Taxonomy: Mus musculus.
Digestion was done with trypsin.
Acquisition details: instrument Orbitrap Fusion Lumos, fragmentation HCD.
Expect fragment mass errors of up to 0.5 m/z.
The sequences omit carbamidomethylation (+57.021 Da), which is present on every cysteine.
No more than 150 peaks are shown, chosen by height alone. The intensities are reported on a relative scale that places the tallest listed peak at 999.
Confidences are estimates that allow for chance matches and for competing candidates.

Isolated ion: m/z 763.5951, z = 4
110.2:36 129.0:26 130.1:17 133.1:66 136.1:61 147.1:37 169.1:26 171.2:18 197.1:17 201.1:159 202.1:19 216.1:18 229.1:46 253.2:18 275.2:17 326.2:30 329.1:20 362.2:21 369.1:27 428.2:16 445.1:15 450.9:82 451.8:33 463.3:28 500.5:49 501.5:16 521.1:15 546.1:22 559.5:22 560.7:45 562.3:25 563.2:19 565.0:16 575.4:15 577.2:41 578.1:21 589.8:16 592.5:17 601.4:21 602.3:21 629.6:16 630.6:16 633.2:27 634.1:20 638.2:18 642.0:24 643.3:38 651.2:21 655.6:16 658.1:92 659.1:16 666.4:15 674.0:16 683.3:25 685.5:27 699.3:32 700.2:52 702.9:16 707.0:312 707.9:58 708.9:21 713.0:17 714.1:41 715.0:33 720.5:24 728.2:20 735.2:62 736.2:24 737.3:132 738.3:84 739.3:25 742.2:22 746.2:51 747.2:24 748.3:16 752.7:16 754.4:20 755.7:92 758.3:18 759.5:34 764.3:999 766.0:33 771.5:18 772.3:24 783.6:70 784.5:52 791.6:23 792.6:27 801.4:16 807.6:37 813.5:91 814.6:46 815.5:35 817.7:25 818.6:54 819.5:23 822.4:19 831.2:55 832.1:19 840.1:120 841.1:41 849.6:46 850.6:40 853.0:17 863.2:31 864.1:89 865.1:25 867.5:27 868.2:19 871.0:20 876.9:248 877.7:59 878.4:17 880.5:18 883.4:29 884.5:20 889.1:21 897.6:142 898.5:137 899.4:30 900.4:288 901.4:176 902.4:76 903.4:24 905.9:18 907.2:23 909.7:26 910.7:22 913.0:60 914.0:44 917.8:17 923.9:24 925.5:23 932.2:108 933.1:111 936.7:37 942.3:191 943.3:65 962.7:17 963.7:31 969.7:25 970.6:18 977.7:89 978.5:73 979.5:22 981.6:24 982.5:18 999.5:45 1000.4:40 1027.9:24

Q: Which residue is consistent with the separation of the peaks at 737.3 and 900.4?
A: That is a gap of 163.1, so it matches tyrosine (Y) (residue mass 163.1).

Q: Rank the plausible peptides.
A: DLPVHACSYCGIHDPACVVYCNTSKK
Est. probability: 0.99
Competing matches: nothing close

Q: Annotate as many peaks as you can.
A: 110.2 = imm. H, 136.1 = imm. Y, 147.1 = y1, 201.1 = a2, 229.1 = b2, 275.2 = y2, 326.2 = b3, 362.2 = y3, 450.9 = y7(2+), 463.3 = y4, 500.5 = y8(2+), 562.3 = b5, 577.2 = y5, 633.2 = b6, 714.1 = y12(2+), 737.3 = y6, 813.5 = b14(2+), 840.1 = y14(2+), 880.5 = b8, 883.4 = y7-NH3, 884.5 = y7-NH3+i, 897.6 = b16(2+) or b23(3+), 900.4 = y7, 901.4 = y7+i, 977.7 = b17(2+), 999.5 = y8

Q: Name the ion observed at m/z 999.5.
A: The signal at m/z 999.5 is annotated y8: the last 8 residues (VYCNTSKK), charge 1+.